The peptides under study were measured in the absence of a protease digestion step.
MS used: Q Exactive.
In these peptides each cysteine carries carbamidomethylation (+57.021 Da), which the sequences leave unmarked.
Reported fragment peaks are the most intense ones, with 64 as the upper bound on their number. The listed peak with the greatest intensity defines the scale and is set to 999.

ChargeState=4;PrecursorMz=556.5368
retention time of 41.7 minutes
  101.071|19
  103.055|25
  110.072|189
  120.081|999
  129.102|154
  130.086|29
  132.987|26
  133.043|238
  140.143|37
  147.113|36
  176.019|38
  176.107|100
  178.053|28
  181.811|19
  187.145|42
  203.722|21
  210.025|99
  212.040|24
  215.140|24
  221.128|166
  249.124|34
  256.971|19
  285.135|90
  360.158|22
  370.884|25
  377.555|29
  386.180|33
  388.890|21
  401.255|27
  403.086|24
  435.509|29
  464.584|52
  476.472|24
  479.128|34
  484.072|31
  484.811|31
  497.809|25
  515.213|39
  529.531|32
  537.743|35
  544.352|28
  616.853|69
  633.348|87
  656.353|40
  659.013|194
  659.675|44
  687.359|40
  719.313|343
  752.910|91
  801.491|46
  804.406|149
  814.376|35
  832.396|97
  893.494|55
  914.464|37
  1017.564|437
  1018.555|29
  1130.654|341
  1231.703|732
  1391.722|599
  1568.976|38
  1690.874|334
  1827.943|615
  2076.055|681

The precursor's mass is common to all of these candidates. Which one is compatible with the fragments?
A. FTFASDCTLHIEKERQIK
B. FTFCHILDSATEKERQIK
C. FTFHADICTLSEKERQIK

C
Looking at matched b and y ions, we get 9 for A, 9 for B and 20 for C.

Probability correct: 99%
Interpreted peaks: {"y1": 147.11, "y4": 544.35, "y6": 801.49, "y6(2+)": 401.26, "y8": 1017.56, "y9": 1130.65, "y9(3+)": 377.56, "y10": 1231.70, "y11": 1391.72, "y11(3+)": 464.58, "y12(2+)": 752.91, "y14": 1690.87, "y15": 1827.94, "y15(2+)": 914.46, "y16(3+)": 659.01, "y17": 2076.06, "b2": 249.12, "b6": 719.31, "b6(2+)": 360.16, "b7": 832.40, "y1-18": 129.10, "y1-17": 130.09, "y11-18(2+)": 687.36, "b7-18": 814.38, "a2": 221.13, "a7": 804.41, "int TL-28": 187.15, "int TL": 215.14, "int FH": 285.14, "int TFH": 386.18, "Q immonium": 101.07, "H immonium": 110.07, "F immonium": 120.08, "C(cam) immonium": 133.04}